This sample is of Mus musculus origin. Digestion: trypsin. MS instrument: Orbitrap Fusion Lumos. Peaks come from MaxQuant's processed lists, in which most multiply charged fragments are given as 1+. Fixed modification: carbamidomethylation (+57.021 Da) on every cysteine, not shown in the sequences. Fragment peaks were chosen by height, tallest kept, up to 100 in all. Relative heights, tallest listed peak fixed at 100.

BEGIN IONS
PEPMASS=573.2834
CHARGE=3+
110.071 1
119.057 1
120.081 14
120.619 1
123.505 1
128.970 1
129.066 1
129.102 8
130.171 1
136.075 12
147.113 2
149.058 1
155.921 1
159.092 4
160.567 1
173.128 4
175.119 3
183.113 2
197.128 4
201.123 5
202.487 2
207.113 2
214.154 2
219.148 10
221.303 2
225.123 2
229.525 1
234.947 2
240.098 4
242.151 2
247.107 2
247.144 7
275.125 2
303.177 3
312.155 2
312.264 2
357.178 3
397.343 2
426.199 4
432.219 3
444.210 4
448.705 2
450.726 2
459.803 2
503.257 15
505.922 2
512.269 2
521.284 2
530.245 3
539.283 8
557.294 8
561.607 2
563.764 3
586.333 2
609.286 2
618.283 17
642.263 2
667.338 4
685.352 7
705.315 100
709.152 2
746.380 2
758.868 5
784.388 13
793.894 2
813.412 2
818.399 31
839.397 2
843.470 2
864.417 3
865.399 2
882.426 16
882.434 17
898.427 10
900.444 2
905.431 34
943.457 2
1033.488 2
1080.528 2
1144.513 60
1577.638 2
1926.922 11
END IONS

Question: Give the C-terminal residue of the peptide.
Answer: Arginine (R)

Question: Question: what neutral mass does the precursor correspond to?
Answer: 1716.828 Da, which is the difference m/z − 1.00728 multiplied by 3.

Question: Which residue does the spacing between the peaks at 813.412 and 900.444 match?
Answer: The step is 87.032; serine (S) has residue mass 87.032 and matches it.

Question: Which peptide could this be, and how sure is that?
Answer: QISN(deam)LQQSISDAEQR (high); alternatively Q(deam)ISNLQQSISDAEQR (very low)

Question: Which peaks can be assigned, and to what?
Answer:
175.119: y1+ +R
303.177: y2+ +Q
432.219: y3+ +E
503.257: y4+ +A
618.283: y5+ +D
705.315: y6+ +S
818.399: y7+ +I
905.431: y8+ +S
1033.488: y9+ +Q
242.151: b2+ +QI
444.210: b4+ +SN(deam)
557.294: b5+ +L
685.352: b6+ +Q
813.412: b7+ +Q
900.444: b8+ +S
1144.513: y10-NH3+
225.123: b2-NH3+
312.155: b3-NH3+
426.199: b4-H2O+
539.283: b5-H2O+
667.338: b6-H2O+
882.434: b8-H2O+
214.154: a2+
173.128: IS-CO internal
183.113: IS-H2O internal
201.123: IS internal
357.178: N(deam)LQ internal

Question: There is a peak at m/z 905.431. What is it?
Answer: The peak at m/z 905.431 is y8+: the last 8 residues (SISDAEQR), charge 1+.

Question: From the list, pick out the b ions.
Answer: b2, b4, b5, b6, b7 and b8.